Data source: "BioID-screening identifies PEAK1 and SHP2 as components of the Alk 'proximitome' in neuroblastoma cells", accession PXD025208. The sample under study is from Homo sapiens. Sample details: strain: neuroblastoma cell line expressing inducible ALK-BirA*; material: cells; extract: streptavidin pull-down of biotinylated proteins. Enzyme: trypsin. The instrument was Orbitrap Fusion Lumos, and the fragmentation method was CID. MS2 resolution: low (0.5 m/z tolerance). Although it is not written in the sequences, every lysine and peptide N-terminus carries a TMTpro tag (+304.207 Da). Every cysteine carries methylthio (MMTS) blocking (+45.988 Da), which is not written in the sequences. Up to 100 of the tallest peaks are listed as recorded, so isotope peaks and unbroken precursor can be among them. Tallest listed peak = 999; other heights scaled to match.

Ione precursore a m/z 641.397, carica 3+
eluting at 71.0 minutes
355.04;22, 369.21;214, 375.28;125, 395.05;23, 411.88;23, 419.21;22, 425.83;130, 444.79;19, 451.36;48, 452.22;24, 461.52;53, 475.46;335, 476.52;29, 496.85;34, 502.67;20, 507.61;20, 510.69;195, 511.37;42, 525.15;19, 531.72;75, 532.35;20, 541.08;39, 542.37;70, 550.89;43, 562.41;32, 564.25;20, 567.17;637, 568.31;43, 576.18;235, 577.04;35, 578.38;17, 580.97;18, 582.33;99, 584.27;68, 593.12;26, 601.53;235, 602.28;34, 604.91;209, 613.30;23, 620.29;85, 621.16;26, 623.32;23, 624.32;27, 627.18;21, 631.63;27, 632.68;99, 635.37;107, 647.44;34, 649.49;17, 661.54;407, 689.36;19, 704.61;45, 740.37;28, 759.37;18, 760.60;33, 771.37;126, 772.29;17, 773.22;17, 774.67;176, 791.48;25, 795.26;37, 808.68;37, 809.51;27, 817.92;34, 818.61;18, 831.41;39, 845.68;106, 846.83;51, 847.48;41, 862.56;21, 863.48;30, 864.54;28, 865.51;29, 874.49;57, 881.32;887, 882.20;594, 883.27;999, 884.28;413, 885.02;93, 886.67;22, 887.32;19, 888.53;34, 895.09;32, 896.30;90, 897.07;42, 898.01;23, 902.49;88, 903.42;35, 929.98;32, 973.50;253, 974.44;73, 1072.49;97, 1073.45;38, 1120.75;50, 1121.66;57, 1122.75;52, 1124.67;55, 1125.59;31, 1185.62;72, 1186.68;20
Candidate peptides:
1. KLVAMGIPESLR, 99%
PTMs: only the fixed ones
Chemical formula: C74[13C]14H154N18[15N]4O22S
Backbone bonds with an ion: 8 of 11
Protein match: TBC1 domain family member 8 (TBC1D8, O95759)
Stretches of unproven order: P8-E9, S10-R12
Peak labels:
m/z 369.21: b(1)²⁺
m/z 375.28: y(3)
m/z 425.83: b(2)²⁺
m/z 475.46: b(3)²⁺
m/z 601.53: y(5)
m/z 604.91: b(6)²⁺
m/z 635.37: parent-H2O³⁺
m/z 661.54: b(7)²⁺
m/z 771.37: y(7)
m/z 772.29: y(7) isotope
m/z 774.67: b(9)²⁺
m/z 902.49: y(8)
m/z 903.42: y(8) isotope
m/z 973.50: y(9)
m/z 974.44: y(9) isotope
m/z 1072.49: y(10)
m/z 1073.45: y(10) isotope
m/z 1185.62: y(11)
m/z 1186.68: y(11) isotope